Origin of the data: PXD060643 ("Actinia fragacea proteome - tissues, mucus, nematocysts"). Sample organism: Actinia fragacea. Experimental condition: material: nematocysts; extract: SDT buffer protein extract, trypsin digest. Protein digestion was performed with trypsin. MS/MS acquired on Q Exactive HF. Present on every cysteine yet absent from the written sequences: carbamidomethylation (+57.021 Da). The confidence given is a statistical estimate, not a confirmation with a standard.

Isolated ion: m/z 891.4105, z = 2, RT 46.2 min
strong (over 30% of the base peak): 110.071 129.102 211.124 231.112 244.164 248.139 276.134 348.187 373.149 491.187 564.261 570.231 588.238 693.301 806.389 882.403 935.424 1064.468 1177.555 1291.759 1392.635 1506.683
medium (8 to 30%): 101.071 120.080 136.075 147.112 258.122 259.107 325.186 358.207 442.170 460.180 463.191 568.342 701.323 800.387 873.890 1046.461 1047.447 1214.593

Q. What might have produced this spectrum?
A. QFNSQLEELESENSK - 99%

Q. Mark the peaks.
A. a(1) = 101.071 | F immonium = 120.080 | y(1)-H2O = 129.102 | y(1) = 147.112 | a(2) = 248.139 | b(2)-H2O = 258.122 | b(2)-NH3 = 259.107 | b(2) = 276.134 | y(3) = 348.187 | b(3)-NH3 = 373.149 | b(4)-NH3 = 460.180 | y(5) = 564.261 | b(5)-NH3 = 588.238 | y(6) = 693.301 | b(6)-NH3 = 701.323 | y(7) = 806.389 | precursor-H2O++ = 882.403 | y(8) = 935.424 | y(9)-H2O = 1046.461 | y(9)-NH3 = 1047.447 | y(9) = 1064.468 | y(10) = 1177.555 | y(12) = 1392.635 | y(13) = 1506.683

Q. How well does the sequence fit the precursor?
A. m/z calculated: 891.4130. Resulting error: -2.9 ppm.

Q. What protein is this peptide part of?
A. Uncharacterized nucleolar protein C2C4.08-like (LOC116306413, A0A6P8J2M6, Actinia tenebrosa), residues 113 to 127.

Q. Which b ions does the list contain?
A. b2.